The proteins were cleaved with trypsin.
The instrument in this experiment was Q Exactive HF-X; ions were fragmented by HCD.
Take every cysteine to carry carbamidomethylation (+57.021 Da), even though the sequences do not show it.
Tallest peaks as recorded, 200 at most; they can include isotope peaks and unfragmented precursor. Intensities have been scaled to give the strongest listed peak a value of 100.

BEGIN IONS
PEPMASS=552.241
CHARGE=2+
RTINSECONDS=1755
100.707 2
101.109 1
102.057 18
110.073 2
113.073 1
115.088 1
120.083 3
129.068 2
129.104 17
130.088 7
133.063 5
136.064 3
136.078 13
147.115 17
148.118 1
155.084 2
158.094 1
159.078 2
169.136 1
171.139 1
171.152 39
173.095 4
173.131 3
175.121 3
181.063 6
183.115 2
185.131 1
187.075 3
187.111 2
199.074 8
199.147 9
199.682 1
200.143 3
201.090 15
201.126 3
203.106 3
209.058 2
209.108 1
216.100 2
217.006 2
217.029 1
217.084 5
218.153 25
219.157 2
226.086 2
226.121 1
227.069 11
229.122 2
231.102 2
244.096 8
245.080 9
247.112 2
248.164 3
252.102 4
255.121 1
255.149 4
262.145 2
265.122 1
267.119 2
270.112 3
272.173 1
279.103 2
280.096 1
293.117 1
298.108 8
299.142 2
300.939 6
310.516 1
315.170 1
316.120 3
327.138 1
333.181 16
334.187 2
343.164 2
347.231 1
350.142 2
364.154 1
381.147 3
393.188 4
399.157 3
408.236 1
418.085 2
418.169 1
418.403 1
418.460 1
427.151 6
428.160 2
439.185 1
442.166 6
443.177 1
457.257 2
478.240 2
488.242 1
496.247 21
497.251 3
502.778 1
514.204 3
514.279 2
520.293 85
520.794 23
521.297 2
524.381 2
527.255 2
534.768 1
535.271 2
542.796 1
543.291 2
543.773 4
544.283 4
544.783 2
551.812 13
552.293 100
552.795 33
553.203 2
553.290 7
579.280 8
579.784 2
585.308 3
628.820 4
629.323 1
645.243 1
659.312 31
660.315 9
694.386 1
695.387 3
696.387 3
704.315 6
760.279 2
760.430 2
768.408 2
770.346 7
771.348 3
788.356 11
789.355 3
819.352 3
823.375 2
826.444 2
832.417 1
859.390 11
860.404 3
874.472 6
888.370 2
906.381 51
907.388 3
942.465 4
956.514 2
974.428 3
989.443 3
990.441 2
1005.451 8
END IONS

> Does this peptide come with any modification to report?
No, there is none to report.

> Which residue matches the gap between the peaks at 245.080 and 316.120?
The two peaks differ by 71.040; this matches alanine (A), residue mass 71.037.

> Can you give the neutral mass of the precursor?
A neutral mass of 1102.467 Da follows from (m/z − 1.00728) × 2.

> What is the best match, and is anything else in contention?
EDAEYYDAK
Estimated probability: 90%

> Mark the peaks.
659.312 y5 | 218.153 y2 | 496.247 y4 | 102.057 a1 | 129.104 y1-H2O | 147.115 y1 | 333.181 y3 | 136.078 immonium Y | 859.390 y7 | 788.356 y6 | 227.069 b2-H2O | 245.080 b2 | 660.315 y5 iso1 | 298.108 b3-H2O | 770.346 y6-H2O | 130.088 y1-NH3 | 427.151 b4-H2O | 442.166 internal YYD | 217.084 a2 | 497.251 y4 iso1 | 789.355 y6 iso1 | 974.428 y8 | 316.120 b3 | 771.348 y6-H2O iso1 | 201.126 y2-NH3 | 200.143 y2-H2O | 334.187 y3 iso1 | 478.240 y4-H2O | 350.142 internal YDA | 219.157 y2 iso1 | 148.118 y1 iso1 | 364.154 internal AEY | 315.170 y3-H2O | 101.109 immonium K

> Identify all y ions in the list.
y1, y2, y3, y4, y5, y6, y7 and y8.

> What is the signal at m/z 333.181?
You are looking at y3 at m/z 333.181, which corresponds to the last 3 residues (DAK), charge 1+.

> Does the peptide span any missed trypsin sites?
It has none.